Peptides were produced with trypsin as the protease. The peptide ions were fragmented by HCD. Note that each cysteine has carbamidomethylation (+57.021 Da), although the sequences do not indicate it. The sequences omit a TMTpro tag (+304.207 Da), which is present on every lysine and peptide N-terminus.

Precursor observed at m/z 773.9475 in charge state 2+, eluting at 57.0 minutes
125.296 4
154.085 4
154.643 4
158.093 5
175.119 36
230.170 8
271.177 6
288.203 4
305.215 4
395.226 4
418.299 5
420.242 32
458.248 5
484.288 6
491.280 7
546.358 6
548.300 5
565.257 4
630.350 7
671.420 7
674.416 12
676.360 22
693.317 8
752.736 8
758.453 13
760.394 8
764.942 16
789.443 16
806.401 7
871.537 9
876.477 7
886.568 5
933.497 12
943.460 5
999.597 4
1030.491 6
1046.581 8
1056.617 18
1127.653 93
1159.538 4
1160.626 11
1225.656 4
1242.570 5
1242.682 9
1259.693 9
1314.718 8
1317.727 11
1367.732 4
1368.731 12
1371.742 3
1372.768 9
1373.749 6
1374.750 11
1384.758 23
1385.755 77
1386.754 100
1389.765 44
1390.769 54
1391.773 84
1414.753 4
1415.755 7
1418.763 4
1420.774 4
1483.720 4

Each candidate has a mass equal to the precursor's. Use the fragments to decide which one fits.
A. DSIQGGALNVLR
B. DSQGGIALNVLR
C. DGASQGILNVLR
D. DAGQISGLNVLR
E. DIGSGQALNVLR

Candidate D. Matched b and y ions by option: 9 for A, 9 for B, 11 for C, 19 for D and 9 for E.

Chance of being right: 0.99
Peaks accounted for: 175.119 (y1+), 288.203 (y2+), 671.420 (y6+), 758.453 (y7+), 871.537 (y8+), 999.597 (y9+), 1056.617 (y10+), 1127.653 (y11+), 420.242 (b1+), 491.280 (b2+), 548.300 (b3+), 676.360 (b4+), 789.443 (b5+), 876.477 (b6+), 933.497 (b7+), 1046.581 (b8+), 1160.626 (b9+), 1259.693 (b10+), 1372.768 (b11+), 158.093 (y1-NH3+), 271.177 (y2-NH3+), 484.288 (y4-NH3+), 764.942 (parent-H2O++), 305.215 (whole tag)
Likely also present: LQQVLQM[Oxidation]ESHIQSTSDR [z=3] - 546.358 (b2+), 565.257 (y5+), 674.416 (b3+), 693.317 (y6+), 806.401 (y7+), 886.568 (b5+), 943.460 (y8+), 1030.491 (y9+), 1159.538 (y10+)